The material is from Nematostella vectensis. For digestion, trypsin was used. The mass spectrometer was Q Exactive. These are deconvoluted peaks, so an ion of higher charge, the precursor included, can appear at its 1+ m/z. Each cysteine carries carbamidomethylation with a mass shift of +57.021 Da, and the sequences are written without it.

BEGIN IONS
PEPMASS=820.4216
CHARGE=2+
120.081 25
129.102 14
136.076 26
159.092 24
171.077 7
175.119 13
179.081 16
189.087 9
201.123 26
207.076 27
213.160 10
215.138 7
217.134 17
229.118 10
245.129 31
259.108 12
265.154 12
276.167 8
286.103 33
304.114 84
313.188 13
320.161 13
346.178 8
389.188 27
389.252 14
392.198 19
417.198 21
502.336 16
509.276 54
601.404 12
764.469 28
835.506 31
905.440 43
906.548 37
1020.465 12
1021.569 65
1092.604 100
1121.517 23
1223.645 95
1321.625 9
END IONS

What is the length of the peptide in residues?
Residues: 15.

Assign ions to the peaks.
[(136.076, "Imm-Y"), (171.077, "b2-H2O"), (175.119, "y1"), (189.087, "b2"), (201.123, "internal DI-CO"), (213.160, "internal VI"), (215.138, "internal LT"), (229.118, "internal DI"), (276.167, "y2"), (286.103, "b3-H2O"), (304.114, "b3"), (389.252, "y3"), (417.198, "b4"), (502.336, "y4"), (601.404, "y5"), (764.469, "y6"), (835.506, "y7"), (906.548, "y8"), (1021.569, "y9"), (1092.604, "y10"), (1223.645, "y11")]

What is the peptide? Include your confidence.
TSDIMADAAYVILTR
Estimated probability: 0.99

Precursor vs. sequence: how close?
From the calculated m/z, 820.4216, an error of 0.0 ppm follows.

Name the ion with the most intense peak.
The signal at m/z 1092.604 corresponds to y10, namely the last 10 residues (ADAAYVILTR), charge 1+.

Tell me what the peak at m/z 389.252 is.
Ion: y3. m/z: 389.252. Corresponds to the last 3 residues (LTR), charge 1+.

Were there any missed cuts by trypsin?
Zero.